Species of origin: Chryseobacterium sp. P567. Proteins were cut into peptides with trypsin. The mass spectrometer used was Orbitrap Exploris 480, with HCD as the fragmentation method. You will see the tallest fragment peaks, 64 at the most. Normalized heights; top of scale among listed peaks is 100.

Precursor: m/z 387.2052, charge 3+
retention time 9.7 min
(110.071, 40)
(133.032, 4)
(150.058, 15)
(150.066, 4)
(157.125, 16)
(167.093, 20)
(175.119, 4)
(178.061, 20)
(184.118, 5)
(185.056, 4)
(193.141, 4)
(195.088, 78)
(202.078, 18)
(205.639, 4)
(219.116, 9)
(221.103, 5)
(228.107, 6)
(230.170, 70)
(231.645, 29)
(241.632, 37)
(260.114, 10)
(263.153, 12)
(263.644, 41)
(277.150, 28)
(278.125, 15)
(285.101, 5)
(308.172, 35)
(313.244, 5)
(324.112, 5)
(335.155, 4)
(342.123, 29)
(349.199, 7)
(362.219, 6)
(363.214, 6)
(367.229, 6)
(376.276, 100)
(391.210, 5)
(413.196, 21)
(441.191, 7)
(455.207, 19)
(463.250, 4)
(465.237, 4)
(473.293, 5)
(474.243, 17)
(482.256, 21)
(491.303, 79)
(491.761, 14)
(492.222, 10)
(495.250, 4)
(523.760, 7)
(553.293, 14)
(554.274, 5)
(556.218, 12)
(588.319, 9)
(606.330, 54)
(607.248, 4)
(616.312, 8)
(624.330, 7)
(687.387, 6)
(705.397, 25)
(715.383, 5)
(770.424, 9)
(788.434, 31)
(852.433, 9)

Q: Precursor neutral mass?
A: A neutral mass of 1158.594 Da follows from (m/z − 1.00728) × 3.

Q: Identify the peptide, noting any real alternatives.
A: LGHM[+15.9949]VDDK[+229.1629]
ID confidence: 0.99

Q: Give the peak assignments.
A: 110.071 [Imm-H], 228.107 [b4²⁺], 230.170 [intact tag], 308.172 [b3], 335.155 [b6²⁺], 342.123 [GHM[+15.9949] internal], 376.276 [y1], 391.210 [b4-CH4SO], 441.191 [GHM[+15.9949]V internal], 455.207 [b4], 463.250 [y6-CH4SO²⁺], 473.293 [y2-H2O], 491.303 [y2], 491.761 [y7-CH4SO²⁺], 495.250 [y6²⁺], 523.760 [y7²⁺], 554.274 [b5], 588.319 [y3-H2O], 606.330 [y3], 687.387 [y4-H2O], 705.397 [y4], 788.434 [y5-CH4SO], 852.433 [y5]